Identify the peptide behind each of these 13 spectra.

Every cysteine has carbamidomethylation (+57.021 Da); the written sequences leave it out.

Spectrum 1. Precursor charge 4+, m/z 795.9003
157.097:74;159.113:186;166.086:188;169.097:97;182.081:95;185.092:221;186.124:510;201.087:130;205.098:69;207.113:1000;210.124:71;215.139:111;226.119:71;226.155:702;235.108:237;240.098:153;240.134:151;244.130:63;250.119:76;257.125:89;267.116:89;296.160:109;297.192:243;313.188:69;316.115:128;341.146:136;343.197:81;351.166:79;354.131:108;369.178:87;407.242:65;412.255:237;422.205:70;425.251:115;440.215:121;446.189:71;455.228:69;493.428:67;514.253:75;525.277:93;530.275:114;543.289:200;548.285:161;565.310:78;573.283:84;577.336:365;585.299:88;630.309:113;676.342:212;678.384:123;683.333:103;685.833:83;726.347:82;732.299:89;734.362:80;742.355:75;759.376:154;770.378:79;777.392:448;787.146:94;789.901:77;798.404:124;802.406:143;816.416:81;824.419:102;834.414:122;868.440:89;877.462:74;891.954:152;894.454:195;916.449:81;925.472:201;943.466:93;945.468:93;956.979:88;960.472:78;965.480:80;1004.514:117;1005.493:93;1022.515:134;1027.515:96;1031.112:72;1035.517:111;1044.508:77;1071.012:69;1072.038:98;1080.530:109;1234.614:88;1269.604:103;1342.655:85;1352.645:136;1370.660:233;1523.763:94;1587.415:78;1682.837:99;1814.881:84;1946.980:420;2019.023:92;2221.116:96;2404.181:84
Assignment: SFGKQQTPSTTAPAKQEENKQSETPKSVF
Probability: 0.90
Chemical formula: C137H218N38O49
Monoisotopic mass: 3179.5735 Da
Backbone bonds with an ion: 11 of 28
Protein match: Nuclear Pore complex Protein (npp-9, Q86G90)
Order not shown by the fragments: S1-F2, G3-Q5, P8-A12, A14-K20, S22-E23, P25-V28
Fragment ions:
166.086  y1
577.336  y5
678.384  y6
894.454  y8
1022.515  y9
925.472  y16++
1946.980  y17
2404.181  y22
235.108  b2
548.285  b5
676.342  b6
777.392  b7
1234.614  b12
1004.514  y9-H2O
1005.493  y9-NH3
965.480  y17-NH3++
530.275  b5-H2O
759.376  b7-H2O
943.466  b9-H2O
1044.508  b10-H2O
573.283  b11-H2O++
1342.655  b25-NH3++
207.113  a2
240.134  APA internal
297.192  PAK internal
313.188  PKS internal
412.255  PKSV internal
425.251  PAKQ internal
446.189  QSET internal
455.228  QQTP internal
683.333  PAKQEE internal

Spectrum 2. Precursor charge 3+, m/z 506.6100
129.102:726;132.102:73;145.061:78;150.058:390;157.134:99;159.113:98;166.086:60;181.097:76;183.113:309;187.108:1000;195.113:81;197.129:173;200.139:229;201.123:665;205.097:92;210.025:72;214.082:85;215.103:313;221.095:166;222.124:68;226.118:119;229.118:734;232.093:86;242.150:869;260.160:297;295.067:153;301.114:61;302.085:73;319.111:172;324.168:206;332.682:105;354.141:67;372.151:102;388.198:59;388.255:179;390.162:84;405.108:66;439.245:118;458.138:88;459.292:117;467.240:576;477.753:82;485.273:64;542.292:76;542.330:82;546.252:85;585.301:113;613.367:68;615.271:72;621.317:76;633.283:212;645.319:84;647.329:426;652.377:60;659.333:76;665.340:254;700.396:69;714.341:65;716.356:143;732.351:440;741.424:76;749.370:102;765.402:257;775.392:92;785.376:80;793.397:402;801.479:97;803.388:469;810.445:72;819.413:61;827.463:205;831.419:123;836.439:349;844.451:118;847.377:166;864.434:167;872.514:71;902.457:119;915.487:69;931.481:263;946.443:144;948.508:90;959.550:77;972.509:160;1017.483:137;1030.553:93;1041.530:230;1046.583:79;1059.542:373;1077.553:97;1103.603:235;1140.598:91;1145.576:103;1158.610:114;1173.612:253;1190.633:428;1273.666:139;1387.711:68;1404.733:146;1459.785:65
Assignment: IDVSGSSAKDVAKQL
Probability: 0.99
Chemical formula: C64H112N18O24
Monoisotopic mass: 1516.8097 Da
Backbone bonds with an ion: 12 of 14
Protein match: Translocon Sec61/SecY plug domain-containing protein (sec-61.a, O18239)
Order not shown by the fragments: K9-V11
Fragment ions:
132.102  y1
260.160  y2
388.255  y3
459.292  y4
801.479  y7
872.514  y8
959.550  y9
1046.583  y10
1103.603  y11
1190.633  y12
1404.733  y14
229.118  b2
242.150  y2-H2O
1173.612  y12-NH3
1387.711  y14-NH3
621.317  b13-NH3++
201.123  a2
214.082  SGS-H2O internal
232.093  SGS internal

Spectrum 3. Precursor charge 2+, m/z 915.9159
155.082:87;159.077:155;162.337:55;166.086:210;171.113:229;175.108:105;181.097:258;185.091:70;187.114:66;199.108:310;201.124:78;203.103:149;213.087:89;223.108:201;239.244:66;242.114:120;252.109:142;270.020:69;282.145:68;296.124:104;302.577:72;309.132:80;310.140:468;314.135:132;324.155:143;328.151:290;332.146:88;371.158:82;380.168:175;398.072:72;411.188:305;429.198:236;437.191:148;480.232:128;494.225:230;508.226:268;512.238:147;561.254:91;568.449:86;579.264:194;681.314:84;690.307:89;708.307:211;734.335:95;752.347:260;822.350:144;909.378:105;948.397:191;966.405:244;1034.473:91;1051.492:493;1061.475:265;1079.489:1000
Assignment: GGHGAGAAENSGLPTETTGF
Probability: 0.99
Chemical formula: C76H115N23O30
Monoisotopic mass: 1829.8180 Da
Backbone bonds with an ion: 14 of 19
Protein match: ATP-dependent RNA helicase glh-4 (glh-4, O76743)
Order not shown by the fragments: G1-H3, P14-T17
Fragment ions:
166.086  y1
223.108  y2
324.155  y3
752.347  y7
252.109  b3
309.132  b4
380.168  b5
437.191  b6
508.226  b7
579.264  b8
708.307  b9
822.350  b10
909.378  b11
966.405  b12
1079.489  b13
734.335  y7-H2O
561.254  b8-H2O
948.397  b12-H2O
1061.475  b13-H2O
480.232  a7
1051.492  a13
159.077  TG internal
171.113  GL internal
175.108  TT-CO internal
181.097  PT-H2O internal
185.091  TT-H2O internal
199.108  PT internal
203.103  TT internal
310.140  PTE-H2O internal
314.135  TET-H2O internal
328.151  PTE internal
332.146  TET internal
429.198  PTET internal

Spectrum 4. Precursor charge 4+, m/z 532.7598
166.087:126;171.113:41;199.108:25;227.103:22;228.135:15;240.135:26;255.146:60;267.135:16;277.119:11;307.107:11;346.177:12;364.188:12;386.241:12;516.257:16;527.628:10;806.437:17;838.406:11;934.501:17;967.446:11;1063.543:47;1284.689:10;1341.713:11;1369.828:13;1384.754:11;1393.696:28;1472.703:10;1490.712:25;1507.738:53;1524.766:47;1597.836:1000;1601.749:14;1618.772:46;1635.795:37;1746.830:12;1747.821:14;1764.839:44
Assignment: KKEKYEGAEKSDNQEPTF
Probability: 0.99
Chemical formula: C92H142N24O34
Monoisotopic mass: 2127.0120 Da
Backbone bonds with an ion: 10 of 17
Protein match: Vitellogenin-6 (vit-6, P18948)
Order not shown by the fragments: K1-E3, K4-E6, G7-A8, K10-D12
Fragment ions:
166.087  y1
267.135  y2
364.188  y3
386.241  b3
806.437  b6
934.501  b8
1063.543  b9
1393.696  b12
1507.738  b13
1635.795  b14
1764.839  b15
346.177  y3-H2O
1490.712  b13-NH3
1618.772  b14-NH3
1746.830  b15-H2O
1747.821  b15-NH3

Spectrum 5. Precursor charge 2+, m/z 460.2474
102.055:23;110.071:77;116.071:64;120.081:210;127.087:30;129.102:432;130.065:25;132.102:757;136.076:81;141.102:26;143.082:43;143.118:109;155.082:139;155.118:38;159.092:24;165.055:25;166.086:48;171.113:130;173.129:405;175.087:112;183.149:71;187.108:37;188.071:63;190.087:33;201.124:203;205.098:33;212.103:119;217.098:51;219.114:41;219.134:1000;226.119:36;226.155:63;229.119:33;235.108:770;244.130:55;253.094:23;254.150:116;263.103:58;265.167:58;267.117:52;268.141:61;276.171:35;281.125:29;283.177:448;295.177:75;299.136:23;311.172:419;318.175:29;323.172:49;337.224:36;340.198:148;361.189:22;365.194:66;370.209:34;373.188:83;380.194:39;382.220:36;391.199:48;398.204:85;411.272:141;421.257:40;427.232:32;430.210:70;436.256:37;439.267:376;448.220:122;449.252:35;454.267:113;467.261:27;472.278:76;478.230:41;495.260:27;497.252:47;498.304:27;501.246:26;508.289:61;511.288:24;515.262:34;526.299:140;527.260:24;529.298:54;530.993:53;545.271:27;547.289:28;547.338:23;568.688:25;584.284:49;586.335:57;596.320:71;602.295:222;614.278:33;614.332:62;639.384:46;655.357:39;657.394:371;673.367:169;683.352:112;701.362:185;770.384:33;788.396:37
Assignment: DFKGPGVSL
Probability: 0.99
Chemical formula: C42H66N10O13
Monoisotopic mass: 918.4811 Da
Backbone bonds with an ion: 7 of 8
Protein match: Isocitrate dehydrogenase [NADP] (idh-1, H9G2T4)
Order not shown by the fragments: D1-F2
Fragment ions:
132.102  y1
219.134  y2
472.278  y5
529.298  y6
657.394  y7
263.103  b2
391.199  b3
448.220  b4
545.271  b5
602.295  b6
701.362  b7
788.396  b8
201.124  y2-H2O
454.267  y5-H2O
511.288  y6-H2O
639.384  y7-H2O
373.188  b3-H2O
430.210  b4-H2O
527.260  b5-H2O
584.284  b6-H2O
683.352  b7-H2O
770.384  b8-H2O
235.108  a2
673.367  a7
127.087  GP-CO internal
155.082  GP internal
187.108  VS internal
212.103  GPG internal
226.119  GVS-H2O internal
244.130  GVS internal
254.150  PGV internal
276.171  FK internal
283.177  KGP internal
311.172  GPGV internal
340.198  KGPG internal
120.081  imm. F

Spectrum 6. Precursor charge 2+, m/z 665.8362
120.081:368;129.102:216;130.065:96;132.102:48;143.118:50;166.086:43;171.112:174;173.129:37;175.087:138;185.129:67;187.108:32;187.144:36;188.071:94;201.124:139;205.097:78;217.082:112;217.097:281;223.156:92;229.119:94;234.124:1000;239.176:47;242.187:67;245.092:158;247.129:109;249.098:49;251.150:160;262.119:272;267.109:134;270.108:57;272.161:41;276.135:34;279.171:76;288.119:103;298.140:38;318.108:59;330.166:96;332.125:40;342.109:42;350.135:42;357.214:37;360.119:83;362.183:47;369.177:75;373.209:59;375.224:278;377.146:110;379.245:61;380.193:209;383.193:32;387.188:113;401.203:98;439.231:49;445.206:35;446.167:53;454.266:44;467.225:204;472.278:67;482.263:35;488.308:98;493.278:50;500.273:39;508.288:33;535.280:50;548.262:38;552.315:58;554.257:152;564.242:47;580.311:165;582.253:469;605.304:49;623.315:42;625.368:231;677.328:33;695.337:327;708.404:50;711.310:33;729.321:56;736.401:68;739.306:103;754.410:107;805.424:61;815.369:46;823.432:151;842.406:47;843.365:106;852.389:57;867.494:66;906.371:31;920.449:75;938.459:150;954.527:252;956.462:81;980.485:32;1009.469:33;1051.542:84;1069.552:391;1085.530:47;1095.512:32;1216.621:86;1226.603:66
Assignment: NFDSLEHIKDL
Probability: 0.99
Chemical formula: C59H91N15O20
Monoisotopic mass: 1329.6565 Da
Backbone bonds with an ion: 10 of 10
Protein match: WD_REPEATS_REGION domain-containing protein (CELE_T02H6.1, A9D0C6)
Order not shown by the fragments: none
Fragment ions:
132.102  y1
247.129  y2
375.224  y3
488.308  y4
625.368  y5
754.410  y6
867.494  y7
954.527  y8
1069.552  y9
535.280  y9++
1216.621  y10
262.119  b2
377.146  b3
843.365  b7
229.119  y2-H2O
357.214  y3-H2O
736.401  y6-H2O
1051.542  y9-H2O
245.092  b2-NH3
360.119  b3-NH3
446.167  b4-H2O
234.124  a2
815.369  a7
330.166  SLE internal
332.125  FDS-H2O internal
350.135  FDS internal
362.183  LEH-H2O internal
379.245  HIK internal
380.193  LEH internal
467.225  SLEH internal
493.278  LEHI internal
508.288  EHIK internal
120.081  imm. F

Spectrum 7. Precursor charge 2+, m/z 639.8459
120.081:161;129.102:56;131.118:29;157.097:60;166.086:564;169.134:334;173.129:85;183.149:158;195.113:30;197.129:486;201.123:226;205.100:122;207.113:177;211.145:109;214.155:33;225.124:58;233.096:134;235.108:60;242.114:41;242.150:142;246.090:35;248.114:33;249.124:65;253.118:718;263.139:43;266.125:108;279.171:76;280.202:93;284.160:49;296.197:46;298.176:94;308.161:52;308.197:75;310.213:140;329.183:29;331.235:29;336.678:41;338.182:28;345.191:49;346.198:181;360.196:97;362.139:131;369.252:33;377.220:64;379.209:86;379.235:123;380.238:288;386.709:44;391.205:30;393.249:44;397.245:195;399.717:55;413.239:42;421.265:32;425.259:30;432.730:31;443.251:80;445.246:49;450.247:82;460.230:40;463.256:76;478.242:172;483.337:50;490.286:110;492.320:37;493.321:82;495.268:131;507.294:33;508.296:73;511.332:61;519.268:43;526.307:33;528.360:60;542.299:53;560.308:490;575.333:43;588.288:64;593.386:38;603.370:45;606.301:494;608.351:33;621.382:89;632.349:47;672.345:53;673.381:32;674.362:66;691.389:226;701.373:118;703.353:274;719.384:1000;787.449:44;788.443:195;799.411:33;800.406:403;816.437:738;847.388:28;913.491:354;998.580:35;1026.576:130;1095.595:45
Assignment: SGPVHQLPPISF
Probability: 0.99
Chemical formula: C60H91N15O16
Monoisotopic mass: 1277.6768 Da
Backbone bonds with an ion: 8 of 11
Protein match: WD_REPEATS_REGION domain-containing protein (CELE_F49D11.10, A7DT40)
Order not shown by the fragments: S1-P3, V4-H5
Fragment ions:
166.086  y1
253.118  y2
463.256  y4
560.308  y5
242.114  b3
478.242  b5
606.301  b6
719.384  b7
360.196  b7++
816.437  b8
913.491  b9
1026.576  b10
235.108  y2-H2O
445.246  y4-H2O
542.299  y5-H2O
460.230  b5-H2O
588.288  b6-H2O
701.373  b7-H2O
799.411  b8-NH3
399.717  b8-H2O++
1095.595  b11-H2O
450.247  a5
691.389  a7
788.443  a8
998.580  a10
169.134  PV-CO internal
173.129  IS-CO internal
183.149  LP-CO internal
195.113  PP internal
197.129  PV internal
201.123  IS internal
211.145  LP internal
214.155  QL-CO internal
242.150  QL internal
266.125  HQ internal
298.176  PIS internal
308.197  LPP internal
379.209  HQL internal
575.333  PVHQL internal
120.081  imm. F

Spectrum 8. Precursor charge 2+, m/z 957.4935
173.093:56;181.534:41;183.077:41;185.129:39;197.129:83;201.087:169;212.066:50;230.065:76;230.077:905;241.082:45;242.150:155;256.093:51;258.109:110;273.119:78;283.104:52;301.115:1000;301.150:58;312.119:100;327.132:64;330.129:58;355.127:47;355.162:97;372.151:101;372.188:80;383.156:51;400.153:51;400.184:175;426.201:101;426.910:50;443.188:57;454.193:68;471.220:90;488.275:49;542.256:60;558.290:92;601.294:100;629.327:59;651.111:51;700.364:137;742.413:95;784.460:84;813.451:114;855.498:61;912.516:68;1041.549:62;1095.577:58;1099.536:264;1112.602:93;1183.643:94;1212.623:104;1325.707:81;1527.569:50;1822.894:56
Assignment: DNAVAAGTDGKVILQEAEL
Probability: 0.90
Chemical formula: C81H136N22O31
Monoisotopic mass: 1912.9742 Da
Backbone bonds with an ion: 8 of 18
Protein match: Lupus La protein (ssb-1, O01806)
Order not shown by the fragments: D1-N2, G7-V12, Q15-L19
Fragment ions:
230.077  b2
301.115  b3
400.184  b4
471.220  b5
542.256  b6
1099.536  b12
1212.623  b13
1325.707  b14
212.066  b2-H2O
283.104  b3-H2O
383.156  b4-NH3
454.193  b5-NH3
273.119  a3
372.188  a4
173.093  EA-CO internal
183.077  EA-H2O internal
201.087  EA internal
242.150  LQ internal
258.109  QE internal
301.150  DGK internal
312.119  EAE-H2O internal
330.129  EAE internal

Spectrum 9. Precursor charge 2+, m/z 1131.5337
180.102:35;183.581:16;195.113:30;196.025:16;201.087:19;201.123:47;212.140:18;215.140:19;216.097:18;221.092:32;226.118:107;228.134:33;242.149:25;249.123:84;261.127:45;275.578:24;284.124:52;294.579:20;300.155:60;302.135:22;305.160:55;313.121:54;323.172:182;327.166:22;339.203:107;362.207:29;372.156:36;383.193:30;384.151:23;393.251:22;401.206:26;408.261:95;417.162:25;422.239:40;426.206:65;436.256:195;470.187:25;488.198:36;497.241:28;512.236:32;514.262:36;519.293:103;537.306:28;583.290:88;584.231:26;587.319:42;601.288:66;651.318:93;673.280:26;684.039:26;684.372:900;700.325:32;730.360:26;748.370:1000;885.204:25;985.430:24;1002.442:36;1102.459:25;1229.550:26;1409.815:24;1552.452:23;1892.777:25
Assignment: DIATEADGQTNIEGVPPQLM(ox)F
Probability: 0.90
Chemical formula: C97H152N24O36S
Monoisotopic mass: 2261.0522 Da
Backbone bonds with an ion: 9 of 20
Protein match: Glutamate-rich WD repeat-containing protein 1 (grwd-1, Q9N393)
Order not shown by the fragments: D1-A3, E5-A6, D7-T10, N11-I12, E13-V15, P17-Q18, M20-F21
Fragment ions:
313.121  y2
426.206  y3
651.318  y5
748.370  y6
300.155  b3
401.206  b4
601.288  b6
1002.442  b10
1229.550  b12
249.123  y2-CH4SO
362.207  y3-CH4SO
587.319  y5-CH4SO
684.372  y6-CH4SO
383.193  b4-H2O
512.236  b5-H2O
201.123  a2
284.124  ATE-H2O internal
302.135  ATE internal
323.172  PPQ internal
339.203  PQL internal
417.162  TEAD internal
422.239  VPPQ internal
436.256  PPQL internal
583.290  PPQLM(ox) internal

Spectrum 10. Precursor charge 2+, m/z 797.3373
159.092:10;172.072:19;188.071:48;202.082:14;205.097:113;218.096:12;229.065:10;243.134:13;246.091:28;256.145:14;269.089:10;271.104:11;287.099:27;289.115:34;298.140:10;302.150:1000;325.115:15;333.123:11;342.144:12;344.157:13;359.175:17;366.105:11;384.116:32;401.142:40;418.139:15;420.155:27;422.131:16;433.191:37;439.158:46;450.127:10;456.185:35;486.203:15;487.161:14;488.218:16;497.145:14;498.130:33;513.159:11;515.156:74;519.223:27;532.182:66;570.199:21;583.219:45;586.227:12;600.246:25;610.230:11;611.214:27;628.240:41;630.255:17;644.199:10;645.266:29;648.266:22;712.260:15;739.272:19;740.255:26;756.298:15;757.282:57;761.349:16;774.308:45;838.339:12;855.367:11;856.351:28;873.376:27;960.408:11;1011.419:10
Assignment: NGDNMLEVSSNMPW
Probability: 0.99
Chemical formula: C66H100N18O24S2
Monoisotopic mass: 1592.6599 Da
Backbone bonds with an ion: 11 of 13
Protein match: Elongation factor 1-alpha (eef-1A.1, P53013)
Order not shown by the fragments: N1-G2, S10-N11
Fragment ions:
205.097  y1
302.150  y2
433.191  y3
172.072  b2
287.099  b3
401.142  b4
532.182  b5
645.266  b6
774.308  b7
873.376  b8
960.408  b9
269.089  b3-H2O
384.116  b4-NH3
515.156  b5-NH3
628.240  b6-NH3
756.298  b7-H2O
757.282  b7-NH3
855.367  b8-H2O
856.351  b8-NH3
202.082  SN internal
218.096  NM-CO internal
243.134  LE internal
246.091  NM internal
271.104  SSN-H2O internal
289.115  SSN internal
333.123  SNM internal
359.175  NML internal
418.139  GDNM internal
420.155  SSNM internal
488.218  NMLE internal
159.092  imm. W

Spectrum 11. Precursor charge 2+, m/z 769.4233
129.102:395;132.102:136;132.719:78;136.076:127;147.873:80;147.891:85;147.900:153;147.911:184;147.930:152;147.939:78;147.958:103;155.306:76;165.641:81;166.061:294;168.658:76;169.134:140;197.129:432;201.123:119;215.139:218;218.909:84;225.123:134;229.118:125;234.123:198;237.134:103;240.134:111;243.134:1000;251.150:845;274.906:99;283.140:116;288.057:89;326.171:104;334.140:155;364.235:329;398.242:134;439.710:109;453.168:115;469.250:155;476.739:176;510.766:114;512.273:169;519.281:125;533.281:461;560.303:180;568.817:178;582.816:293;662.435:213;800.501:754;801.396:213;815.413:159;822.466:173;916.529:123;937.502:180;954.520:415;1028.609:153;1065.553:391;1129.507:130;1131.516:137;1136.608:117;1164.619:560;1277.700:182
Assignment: IHIKGLCDQVIEL
Probability: 0.99
Chemical formula: C68H116N18O20S
Monoisotopic mass: 1536.8334 Da
Backbone bonds with an ion: 9 of 12
Protein match: Nop domain-containing protein (nol-58, O45012)
Order not shown by the fragments: I1-H2, K4-L6
Fragment ions:
132.102  y1
251.150  b2
364.235  b3
662.435  b6
822.466  b7
937.502  b8
469.250  b8++
1065.553  b9
533.281  b9++
1164.619  b10
582.816  b10++
1277.700  b11
243.134  y2-H2O

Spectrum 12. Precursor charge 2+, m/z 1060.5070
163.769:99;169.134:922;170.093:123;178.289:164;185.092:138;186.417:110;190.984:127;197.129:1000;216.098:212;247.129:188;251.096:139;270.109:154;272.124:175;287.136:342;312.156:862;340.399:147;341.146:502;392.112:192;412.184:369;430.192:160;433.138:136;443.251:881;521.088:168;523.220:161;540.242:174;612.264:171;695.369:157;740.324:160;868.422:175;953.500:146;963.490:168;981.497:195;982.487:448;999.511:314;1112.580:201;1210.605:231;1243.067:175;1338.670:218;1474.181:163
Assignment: QSAAAEAEKILDEM(ox)SSPVDL
Probability: 0.90
Chemical formula: C88H146N22O36S
Monoisotopic mass: 2118.9991 Da
Backbone bonds with an ion: 5 of 19
Protein match: T-complex protein 1 subunit delta (cct-4, P47208)
Order not shown by the fragments: Q1-S2, A4-I10, L11-S16, P17-V18, D19-L20
Fragment ions:
247.129  y2
443.251  y4
216.098  b2
287.136  b3
999.511  b10
270.109  b3-NH3
341.146  b4-NH3
412.184  b5-NH3
540.242  b6-H2O
612.264  b7-NH3
740.324  b8-H2O
868.422  b9-H2O
981.497  b10-H2O
982.487  b10-NH3
1210.605  b12-NH3
169.134  PV-CO internal
185.092  SP internal
197.129  PV internal
272.124  AAE internal
312.156  PVD internal
392.112  DEM(ox) internal

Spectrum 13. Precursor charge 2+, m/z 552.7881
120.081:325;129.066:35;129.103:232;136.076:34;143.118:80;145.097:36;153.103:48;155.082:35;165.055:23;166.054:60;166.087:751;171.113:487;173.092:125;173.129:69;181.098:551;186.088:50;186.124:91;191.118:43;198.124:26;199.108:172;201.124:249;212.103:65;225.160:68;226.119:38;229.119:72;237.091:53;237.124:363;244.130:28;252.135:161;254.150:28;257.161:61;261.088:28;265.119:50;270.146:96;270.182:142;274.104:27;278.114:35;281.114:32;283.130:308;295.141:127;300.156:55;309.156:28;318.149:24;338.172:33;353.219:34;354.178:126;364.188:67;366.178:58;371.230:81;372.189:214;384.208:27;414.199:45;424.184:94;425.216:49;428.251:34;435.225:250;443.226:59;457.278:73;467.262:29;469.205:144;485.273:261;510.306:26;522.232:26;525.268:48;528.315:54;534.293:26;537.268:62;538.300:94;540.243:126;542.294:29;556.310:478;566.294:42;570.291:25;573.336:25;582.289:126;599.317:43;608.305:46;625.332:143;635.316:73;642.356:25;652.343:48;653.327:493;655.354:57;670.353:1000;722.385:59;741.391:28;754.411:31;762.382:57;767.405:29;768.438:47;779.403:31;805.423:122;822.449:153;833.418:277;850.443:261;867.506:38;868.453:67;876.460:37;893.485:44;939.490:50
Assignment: AGKDLANPTAF
Probability: 0.90
Lower-ranked matches: AGKDIANPTAF (0.05)
The sequence fits with Ile and with Leu.
Chemical formula: C49H77N13O16
Monoisotopic mass: 1103.5611 Da
Backbone bonds with an ion: 9 of 10
Order not shown by the fragments: A1-G2
Fragment ions (first sequence):
166.087  y1
237.124  y2
338.172  y3
435.225  y4
129.066  b2
257.161  b3
372.189  b4
485.273  b5
556.310  b6
670.353  b7
767.405  b8
384.208  b8++
868.453  b9
939.490  b10
354.178  b4-H2O
467.262  b5-H2O
538.300  b6-H2O
270.146  b6-NH3++
652.343  b7-H2O
653.327  b7-NH3
850.443  b9-H2O
457.278  a5
528.315  a6
642.356  a7
145.097  TA-CO internal
155.082  TA-H2O internal
171.113  PT-CO internal
173.092  TA internal
181.098  PT-H2O internal
186.088  AN internal
186.124  GK internal
199.108  PT internal
201.124  DL-CO internal
212.103  NP internal
229.119  DL internal
244.130  KD internal
300.156  DLA internal
414.199  DLAN internal
428.251  KDLA internal
120.081  imm. F

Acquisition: organism=Caenorhabditis elegans. The digesting enzyme was chymotrypsin.